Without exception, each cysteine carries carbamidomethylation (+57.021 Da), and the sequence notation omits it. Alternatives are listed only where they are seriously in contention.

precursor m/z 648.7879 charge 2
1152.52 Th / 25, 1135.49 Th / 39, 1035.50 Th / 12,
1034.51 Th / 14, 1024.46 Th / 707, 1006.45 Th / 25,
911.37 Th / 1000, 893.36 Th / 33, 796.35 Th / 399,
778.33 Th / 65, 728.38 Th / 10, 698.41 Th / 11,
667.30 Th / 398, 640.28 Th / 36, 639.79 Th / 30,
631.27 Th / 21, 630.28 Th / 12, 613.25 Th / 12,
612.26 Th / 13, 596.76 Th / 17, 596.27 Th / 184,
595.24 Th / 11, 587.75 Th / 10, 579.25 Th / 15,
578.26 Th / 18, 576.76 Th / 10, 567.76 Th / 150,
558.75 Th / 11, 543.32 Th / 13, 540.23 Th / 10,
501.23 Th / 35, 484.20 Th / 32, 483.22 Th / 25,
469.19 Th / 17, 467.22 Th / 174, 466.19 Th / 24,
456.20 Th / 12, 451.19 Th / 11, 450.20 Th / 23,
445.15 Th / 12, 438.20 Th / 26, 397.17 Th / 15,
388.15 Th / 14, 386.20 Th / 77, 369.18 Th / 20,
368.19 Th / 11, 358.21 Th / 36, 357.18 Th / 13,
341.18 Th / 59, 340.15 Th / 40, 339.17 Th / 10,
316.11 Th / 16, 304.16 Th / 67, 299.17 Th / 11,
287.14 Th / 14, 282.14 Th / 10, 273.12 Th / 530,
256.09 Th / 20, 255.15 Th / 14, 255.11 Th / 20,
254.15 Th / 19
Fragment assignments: 304.16 = y2 +ER | 467.22 = y3 +Y | 596.27 = y4 +E | 667.30 = y5 +A | 796.35 = y6 +E | 911.37 = y7 +D | 1024.46 = y8 +L | 1152.52 = y9 +Q | 576.76 = y9^2+ | 273.12 = b3 +SGQ | 386.20 = b4 +L | 501.23 = b5 +D | 630.28 = b6 +E | 287.14 = y2-NH3 | 450.20 = y3-NH3 | 578.26 = y4-H2O | 579.25 = y4-NH3 | 778.33 = y6-H2O | 893.36 = y7-H2O | 1006.45 = y8-H2O | 1135.49 = y9-NH3 | 567.76 = y9-H2O^2+ | 596.76 = y10-NH3^2+ | 255.11 = b3-H2O | 256.09 = b3-NH3 | 368.19 = b4-H2O | 369.18 = b4-NH3 | 483.22 = b5-H2O | 484.20 = b5-NH3 | 612.26 = b6-H2O | 358.21 = a4 | 639.79 = precursor-H2O^2+ | 640.28 = precursor-NH3^2+ | 299.17 = int(GQL) | 316.11 = int(DEA) | 357.18 = int(QLD) | 445.15 = int(DEAE)
Call: SGQLDEAEYER
Assignment confidence: very high
Elemental formula: C53H81N15O23
Precursor mass error: -1.3 ppm
Protein: Uncharacterized protein (MXAN_5088, Q1D281)
Residues: 21-31
Neutral mass: 1295.561 Da
Order taken from the database: S1-G2, E10-R11

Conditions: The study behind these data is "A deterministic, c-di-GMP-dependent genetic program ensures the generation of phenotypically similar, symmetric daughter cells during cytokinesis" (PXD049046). The biological material was derived from Myxococcus xanthus. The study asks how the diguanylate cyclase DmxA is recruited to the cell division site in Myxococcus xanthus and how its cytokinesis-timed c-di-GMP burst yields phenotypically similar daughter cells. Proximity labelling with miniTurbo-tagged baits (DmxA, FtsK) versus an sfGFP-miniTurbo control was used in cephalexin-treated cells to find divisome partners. Recorded for this sample: material: cells; treatment: biotin 100 µM and cephalexin 35 µg/ml; time: 4 h; medium: 1% CTT liquid medium; extract: streptavidin enrichment of biotinylated proteins, on-bead tryptic digest. The digesting enzyme was trypsin. Instrument used: Orbitrap Exploris 480. Fragmentation used: HCD.